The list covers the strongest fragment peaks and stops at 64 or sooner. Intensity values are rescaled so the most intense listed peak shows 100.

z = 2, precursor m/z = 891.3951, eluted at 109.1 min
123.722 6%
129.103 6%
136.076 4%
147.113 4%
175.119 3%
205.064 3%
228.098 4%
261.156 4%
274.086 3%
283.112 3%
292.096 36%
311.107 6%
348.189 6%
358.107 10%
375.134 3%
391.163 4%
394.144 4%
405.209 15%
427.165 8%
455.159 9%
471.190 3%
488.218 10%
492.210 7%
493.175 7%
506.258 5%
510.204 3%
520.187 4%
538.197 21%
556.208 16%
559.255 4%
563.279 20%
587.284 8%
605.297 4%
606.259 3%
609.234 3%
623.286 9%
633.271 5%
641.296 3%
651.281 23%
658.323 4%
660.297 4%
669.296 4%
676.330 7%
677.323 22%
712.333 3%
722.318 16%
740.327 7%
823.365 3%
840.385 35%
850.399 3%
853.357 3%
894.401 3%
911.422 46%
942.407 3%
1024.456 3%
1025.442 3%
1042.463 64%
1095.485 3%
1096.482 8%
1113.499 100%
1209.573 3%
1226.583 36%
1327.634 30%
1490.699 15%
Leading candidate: SGM[Oxidation]YTIAMAYNGTGSNK
Posterior probability: 0.99
Lower-ranked matches: none
Molecular formula: C74H116N20O27S2 | Monoisotopic mass: 1780.7760 Da | Backbone bonds with an ion: 14 of 16 | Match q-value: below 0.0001 | Precursor neutral mass: 1780.776 Da | Residues the ladder does not order: S1-M3
Fragment annotation:
147.113,y1
261.156,y2
348.189,y3
405.209,y4
506.258,y5
563.279,y6
677.323,y7
840.385,y8
911.422,y9
1042.463,y10
1113.499,y11
1226.583,y12
1327.634,y13
1490.699,y14
292.096,b3
455.159,b4
556.208,b5
669.296,b6
740.327,b7
942.407,b9
129.103,y1-18
660.297,y7-17
823.365,y8-17
894.401,y9-17
1024.456,y10-18
1025.442,y10-17
1095.485,y11-18
1096.482,y11-17
228.098,b3-64
274.086,b3-18
391.163,b4-64
492.210,b5-64
538.197,b5-18
605.297,b6-64
651.281,b6-18
676.330,b7-64
722.318,b7-18
853.357,b8-18
427.165,a4
641.296,a6
712.333,a7
205.064,internal GM[Oxidation]
283.112,internal M[Oxidation]Y-28
311.107,internal M[Oxidation]Y
136.076,Y immonium

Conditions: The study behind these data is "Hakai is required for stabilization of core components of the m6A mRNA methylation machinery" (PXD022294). Species sampled: Drosophila melanogaster. Recorded for this sample: strain: S2R+; material: cells; genotype: control knockdown (lacZ dsRNA). Digested with trypsin. Data were collected with HCD fragmentation on Q Exactive Plus.